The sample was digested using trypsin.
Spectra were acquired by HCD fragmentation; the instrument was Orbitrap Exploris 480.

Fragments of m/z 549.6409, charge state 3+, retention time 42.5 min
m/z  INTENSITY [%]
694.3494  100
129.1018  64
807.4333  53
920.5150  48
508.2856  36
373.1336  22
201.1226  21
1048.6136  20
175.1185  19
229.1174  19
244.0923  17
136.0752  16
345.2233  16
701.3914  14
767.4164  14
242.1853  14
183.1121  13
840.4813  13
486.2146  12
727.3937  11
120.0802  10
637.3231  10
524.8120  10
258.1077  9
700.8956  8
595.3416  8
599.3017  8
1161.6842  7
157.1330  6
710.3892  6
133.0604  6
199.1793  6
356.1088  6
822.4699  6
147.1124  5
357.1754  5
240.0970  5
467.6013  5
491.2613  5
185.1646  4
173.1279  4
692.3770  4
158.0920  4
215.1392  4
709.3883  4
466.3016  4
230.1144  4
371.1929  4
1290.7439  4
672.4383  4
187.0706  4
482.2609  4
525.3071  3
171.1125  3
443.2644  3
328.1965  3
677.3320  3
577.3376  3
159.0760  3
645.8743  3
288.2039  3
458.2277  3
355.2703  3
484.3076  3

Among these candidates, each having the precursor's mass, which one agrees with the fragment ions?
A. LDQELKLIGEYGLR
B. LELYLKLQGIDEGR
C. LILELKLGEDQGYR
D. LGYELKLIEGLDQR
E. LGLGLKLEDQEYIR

Option A. Matches among the b and y ions: 20 for A, 3 for B, 2 for C, 3 for D and 4 for E.

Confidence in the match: 99%
Fragment ions: 136.0752 imm. Y, 158.0920 y(1)-NH3, 159.0760 internal GE-CO, 171.1125 internal IG, 175.1185 y(1), 187.0706 internal GE, 201.1226 a(2), 229.1174 b(2), 230.1144 internal QE-CO, 240.0970 internal QE-H2O, 242.1853 internal LK, 244.0923 internal DQ, 258.1077 internal QE, 288.2039 y(2), 328.1965 y(3)-NH3, 345.2233 y(3), 355.2703 internal LKL, 357.1754 b(3), 371.1929 internal QEL, 373.1336 internal DQE, 484.3076 internal ELKL, 486.2146 b(4), 491.2613 y(4)-NH3, 508.2856 y(4), 524.8120 y(9) 2+, 599.3017 b(5), 637.3231 y(5), 645.8743 y(11) 2+, 677.3320 y(6)-NH3, 694.3494 y(6), 700.8956 y(12)-H2O 2+, 701.3914 y(12)-NH3 2+, 709.3883 b(6)-H2O, 727.3937 b(6), 767.4164 y(13) 2+, 807.4333 y(7), 822.4699 b(7)-H2O, 840.4813 b(7), 920.5150 y(8), 1048.6136 y(9), 1161.6842 y(10), 1290.7439 y(11)